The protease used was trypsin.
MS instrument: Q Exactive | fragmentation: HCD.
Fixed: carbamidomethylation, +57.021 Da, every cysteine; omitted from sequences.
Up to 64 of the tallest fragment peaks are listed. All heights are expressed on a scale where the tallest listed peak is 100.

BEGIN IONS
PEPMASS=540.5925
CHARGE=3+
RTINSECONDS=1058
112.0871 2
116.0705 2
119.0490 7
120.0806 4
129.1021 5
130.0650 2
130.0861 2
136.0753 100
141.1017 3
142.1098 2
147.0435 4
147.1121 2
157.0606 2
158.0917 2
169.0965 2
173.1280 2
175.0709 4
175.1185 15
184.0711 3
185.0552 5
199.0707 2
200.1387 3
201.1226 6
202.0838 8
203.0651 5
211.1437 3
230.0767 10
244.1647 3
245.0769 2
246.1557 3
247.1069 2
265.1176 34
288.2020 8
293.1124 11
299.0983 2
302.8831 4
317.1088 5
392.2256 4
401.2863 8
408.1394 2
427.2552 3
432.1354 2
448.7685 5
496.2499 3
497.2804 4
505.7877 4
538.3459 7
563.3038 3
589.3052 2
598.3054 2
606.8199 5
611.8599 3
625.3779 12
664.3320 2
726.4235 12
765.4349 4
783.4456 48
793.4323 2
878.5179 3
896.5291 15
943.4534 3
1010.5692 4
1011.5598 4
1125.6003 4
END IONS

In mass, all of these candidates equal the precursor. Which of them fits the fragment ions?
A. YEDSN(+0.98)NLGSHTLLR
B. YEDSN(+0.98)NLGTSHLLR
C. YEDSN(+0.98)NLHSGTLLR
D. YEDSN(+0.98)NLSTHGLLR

Selected: B, YEDSN(+0.98)NLGTSHLLR.

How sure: 0.90
Next best: YEDSNN(+0.98)LGTSHLLR [0.05]
Fragment matches, taking the likeliest candidate:
imm Y: 136.0753
y7: 783.4456
a2: 265.1176
y8: 896.5291
y1: 175.1185
y5: 625.3779
y6: 726.4235
b2: 293.1124
int(N(+0.98)N): 230.0767
y3: 401.2863
y2: 288.2020
int(N(+0.98)N-CO): 202.0838
y4: 538.3459
int(DS-H2O): 185.0552
int(SN(+0.98)N): 317.1088
y8^2: 448.7685
y11^2: 606.8199
int(DS): 203.0651
y9: 1010.5692
y7-H2O: 765.4349
y10: 1125.6003
int(DS-CO): 175.0709
y9^2: 505.7877
y9-NH3^2: 497.2804
y7^2: 392.2256
y10^2: 563.3038
y8-H2O: 878.5179
int(DSN(+0.98)N): 432.1354
y1-NH3: 158.0917
int(ED): 245.0769
y11-NH3^2: 598.3054
int(SN(+0.98)N-H2O): 299.0983
y12^2: 664.3320
imm R-NH3: 112.0871
b3: 408.1394